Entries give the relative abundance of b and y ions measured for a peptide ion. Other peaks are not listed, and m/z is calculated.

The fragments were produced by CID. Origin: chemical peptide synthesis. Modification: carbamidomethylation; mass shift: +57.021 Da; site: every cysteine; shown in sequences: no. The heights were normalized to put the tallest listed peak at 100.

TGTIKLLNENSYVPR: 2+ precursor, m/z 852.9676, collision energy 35
260.12: 2 b3; 272.17: 17 y2; 371.24: 9 y3; 373.21: 7 b4;
501.30: 7 b5; 534.30: 8 y4; 586.32: 3 b11^2; 614.39: 31 b6;
621.34: 26 y5; 666.87: 43 y11^2; 667.85: 3 b12^2; 717.39: 1 b13^2;
723.41: 17 y12^2; 727.47: 32 b7; 735.38: 29 y6; 765.91: 4 b14^2;
773.93: 8 y13^2; 802.44: 5 y14^2; 841.51: 5 b8; 864.42: 22 y7;
970.56: 12 b9; 978.46: 82 y8; 1084.60: 5 b10; 1091.55: 100 y9;
1171.63: 3 b11; 1204.63: 95 y10; 1332.73: 23 y11; 1334.70: 9 b12;
1433.76: 23 b13; 1530.82: 1 b14

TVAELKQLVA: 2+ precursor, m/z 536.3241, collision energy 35
189.12: 4 y2; 201.12: 6 b2; 272.16: 3 b3; 385.72: 2 b7^2;
401.20: 5 b4; 430.27: 3 y4; 436.27: 3 y8^2; 442.27: 26 b8^2;
491.80: 100 b9^2; 514.29: 28 b5; 558.36: 5 y5; 642.38: 2 b6;
671.45: 5 y6; 770.44: 3 b7; 800.49: 3 y7; 871.52: 15 y8;
883.52: 21 b8; 982.59: 1 b9

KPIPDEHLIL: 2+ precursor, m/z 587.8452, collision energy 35
226.15: 1 b2; 245.19: 9 y2; 339.24: 4 b3; 409.21: 9 b7^2;
465.76: 63 b8^2; 522.30: 100 b9^2; 523.80: 2 y9^2; 551.32: 5 b5;
624.37: 2 y5; 680.36: 1 b6; 817.42: 7 b7; 836.45: 7 y7;
930.50: 19 b8; 949.54: 1 y8; 1043.59: 1 b9; 1046.59: 2 y9

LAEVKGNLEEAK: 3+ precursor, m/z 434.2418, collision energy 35
147.11: 6 y1; 185.13: 40 b2; 218.15: 20 y2; 238.62: 1 y4^2;
271.17: 1 b5^2; 295.16: 7 y5^2; 299.68: 12 b6^2; 314.17: 33 b3;
347.19: 39 y3; 356.70: 7 b7^2; 380.70: 1 y7^2; 413.24: 56 b4;
444.74: 60 y8^2; 476.24: 55 y4; 477.77: 5 b9^2; 494.28: 40 y9^2;
541.33: 3 b5; 542.29: 25 b10^2; 558.80: 80 y10^2; 577.81: 4 b11^2;
589.32: 14 y5; 594.32: 100 y11^2; 598.36: 2 b6; 712.40: 4 b7;
825.48: 2 b8; 888.48: 3 y8

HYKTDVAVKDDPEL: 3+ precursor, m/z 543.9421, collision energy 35
301.13: 5 b2; 323.15: 6 b5^2; 358.20: 11 y3; 372.69: 6 b6^2;
408.21: 2 y7^2; 429.22: 1 b3; 443.73: 4 y8^2; 457.74: 9 b8^2;
473.22: 2 y4; 493.26: 3 y9^2; 521.79: 5 b9^2; 530.27: 3 b4;
579.30: 2 b10^2; 636.81: 54 b11^2; 645.30: 4 b5; 665.35: 3 y12^2;
685.34: 10 b12^2; 716.35: 4 y6; 744.37: 4 b6; 746.88: 3 y13^2;
749.86: 100 b13^2; 815.40: 6 b7; 886.45: 5 y8; 914.47: 4 b8

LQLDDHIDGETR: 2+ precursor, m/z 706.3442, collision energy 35
242.15: 17 b2; 276.17: 36 y2; 345.67: 2 y6^2; 355.23: 4 b3;
405.21: 2 y3; 414.20: 5 y7^2; 418.22: 2 b7^2; 462.23: 47 y4;
470.26: 6 b4; 471.72: 11 y8^2; 529.23: 7 y9^2; 568.76: 3 b10^2;
577.26: 46 y5; 585.77: 100 y10^2; 619.29: 5 b11^2; 649.80: 15 y11^2;
690.34: 34 y6; 722.35: 14 b6; 827.40: 43 y7; 835.43: 42 b7;
942.43: 34 y8; 950.46: 41 b8; 1007.48: 3 b9; 1057.45: 45 y9;
1136.52: 44 b10; 1170.54: 62 y10; 1237.57: 3 b11

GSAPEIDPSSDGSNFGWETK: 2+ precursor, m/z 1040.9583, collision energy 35
377.20: 1 y3; 442.19: 2 b5; 555.28: 6 b6; 563.28: 2 y4;
620.30: 8 y5; 670.30: 12 b7; 706.31: 2 y13^2; 767.37: 6 y6;
820.37: 2 y15^2; 854.39: 4 b9; 881.42: 4 y7; 933.41: 100 y17^2;
941.42: 4 b10; 968.93: 27 y18^2; 1012.45: 2 y19^2; 1025.47: 14 y9;
1056.45: 3 b11; 1113.47: 2 b12; 1140.50: 7 y10; 1200.50: 2 b13;
1227.53: 6 y11; 1314.54: 5 b14; 1411.61: 81 y13; 1461.61: 4 b15;
1518.63: 2 b16; 1526.64: 34 y14; 1639.72: 6 y15; 1704.71: 3 b17;
1833.76: 2 b18

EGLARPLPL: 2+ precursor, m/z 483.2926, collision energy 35
187.07: 1 b2; 229.15: 100 y2; 300.16: 4 b3; 371.19: 1 b4;
390.26: 5 y7^2; 417.75: 12 b8^2; 418.77: 5 y8^2; 439.29: 27 y4;
527.29: 9 b5; 595.39: 19 y5; 666.43: 14 y6; 737.43: 34 b7;
779.51: 1 y7

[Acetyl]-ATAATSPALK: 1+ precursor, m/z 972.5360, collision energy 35
286.14: 8 b3; 331.23: 3 y3; 357.18: 26 b4; 428.29: 100 y4;
458.22: 8 b5; 515.32: 30 y5; 545.26: 17 b6; 616.37: 26 y6;
642.31: 2 b7; 687.40: 20 y7; 713.35: 17 b8; 758.44: 12 y8;
826.43: 5 b9; 859.49: 19 y9